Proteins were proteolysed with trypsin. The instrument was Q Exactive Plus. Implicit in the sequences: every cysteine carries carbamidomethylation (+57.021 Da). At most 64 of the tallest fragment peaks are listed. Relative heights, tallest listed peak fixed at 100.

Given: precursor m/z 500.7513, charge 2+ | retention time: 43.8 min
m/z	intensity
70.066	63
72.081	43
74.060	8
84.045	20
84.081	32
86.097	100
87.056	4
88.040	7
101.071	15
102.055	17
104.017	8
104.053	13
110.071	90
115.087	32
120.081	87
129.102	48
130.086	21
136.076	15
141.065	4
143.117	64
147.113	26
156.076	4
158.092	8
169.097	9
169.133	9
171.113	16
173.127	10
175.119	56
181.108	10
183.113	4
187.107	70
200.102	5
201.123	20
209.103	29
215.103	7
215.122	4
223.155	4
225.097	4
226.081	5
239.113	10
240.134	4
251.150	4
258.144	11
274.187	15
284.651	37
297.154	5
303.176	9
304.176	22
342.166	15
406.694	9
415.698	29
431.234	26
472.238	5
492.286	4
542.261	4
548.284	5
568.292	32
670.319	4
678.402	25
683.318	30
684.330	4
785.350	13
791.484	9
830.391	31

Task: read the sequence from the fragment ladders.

In neutral form, the 2+ precursor at m/z 500.7513 has a mass of 999.488 Da.

For the y series, read from the C-terminus and start from water plus a proton (19.018):
y1 175.119: +156.101 = R
y2 303.176: +128.057 = Q
y3 431.234: +128.058 = Q
y4 568.292: +137.058 = H
y5 683.318: +115.026 = D
y6 830.391: +147.073 = F
MH+ - last y ion: 170.10 = a gap consistent with A + V, or G + L/I

Sequence with mass gaps: <gap 170.10>FDHQQR.

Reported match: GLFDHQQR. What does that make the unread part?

170.10 Da is GL, whose residues add up to 170.106.
The whole peptide comes to 999.489 Da, against 999.488 measured.

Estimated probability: 0.99
Fragment matches: 86.10 immonium L/I, 110.07 immonium H, 120.08 immonium F, 143.12 a2, 175.12 y1, 284.65 y4++, 568.29 y4, 830.39 y6, 683.32 y5, 415.70 y6++, 431.23 y3, 84.05 immonium Q-NH3, 171.11 b2, 342.17 y5++, 101.07 immonium Q, 406.69 y6-H2O++, 303.18 y2, 158.09 y1-NH3, 88.04 immonium D, 472.24 y7++